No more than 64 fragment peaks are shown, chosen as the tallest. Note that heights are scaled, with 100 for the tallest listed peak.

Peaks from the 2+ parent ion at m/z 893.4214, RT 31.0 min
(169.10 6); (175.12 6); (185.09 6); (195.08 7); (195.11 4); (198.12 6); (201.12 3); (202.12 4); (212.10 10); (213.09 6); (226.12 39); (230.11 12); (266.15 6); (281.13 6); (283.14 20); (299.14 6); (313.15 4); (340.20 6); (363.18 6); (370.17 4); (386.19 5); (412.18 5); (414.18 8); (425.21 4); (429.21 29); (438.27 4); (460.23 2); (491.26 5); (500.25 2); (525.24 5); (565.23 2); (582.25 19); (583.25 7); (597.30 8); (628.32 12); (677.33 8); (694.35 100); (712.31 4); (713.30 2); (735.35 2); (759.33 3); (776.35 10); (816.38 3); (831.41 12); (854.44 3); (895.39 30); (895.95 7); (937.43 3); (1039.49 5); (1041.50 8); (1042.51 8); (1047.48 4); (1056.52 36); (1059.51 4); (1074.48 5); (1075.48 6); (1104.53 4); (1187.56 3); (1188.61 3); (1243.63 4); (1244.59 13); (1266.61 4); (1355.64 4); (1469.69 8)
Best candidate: QTSPQGMPQHPPAPQGQ (secure, 99%)
Modifications: none; Elemental formula: C75H116N24O25S; Theoretical neutral mass: 1784.8264 Da; Mass error: +1.0 ppm; Source protein: Far upstream element-binding protein 1 (FUBP1, Q96AE4); Location: 628-644; Species: Homo sapiens; Order taken from the database: Q1-T2, P4-Q5, P8-Q9, P14-Q17
Annotation: 169.10 -> internal-PA, 185.09 -> internal-SP, 195.11 -> internal-PP, 198.12 -> internal-PQ-28, 202.12 -> a(2), 212.10 -> b(2)-18, 213.09 -> b(2)-17, 226.12 -> internal-PQ, 230.11 -> b(2), 266.15 -> internal-PPA, 283.14 -> internal-PQG, 299.14 -> b(3)-18, 313.15 -> internal-SPQ, 363.18 -> internal-PQH, 370.17 -> internal-SPQG, 412.18 -> y(4)-17, 429.21 -> y(4), 460.23 -> internal-PQHP, 491.26 -> internal-PPAPQ, 500.25 -> y(5), 525.24 -> b(5)-17, 582.25 -> b(6)-17, 597.30 -> y(6), 628.32 -> internal-PQHPPA, 677.33 -> y(7)-17, 694.35 -> y(7), 712.31 -> b(7)-18, 735.35 -> y(14)^2, 831.41 -> y(8), 937.43 -> b(9)-18, 1039.49 -> y(10)-17, 1056.52 -> y(10), 1074.48 -> b(10)-18, 1075.48 -> b(10)-18 isotope, 1187.56 -> y(11), 1244.59 -> y(12), 1469.69 -> y(14)

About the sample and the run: This sample is of Homo sapiens origin. The sample: extract: multiplexed inhibitor bead enrichment, on-bead trypsin digestion; method: Q Exactive LC-MS/MS. MS2 fragmentation method: HCD.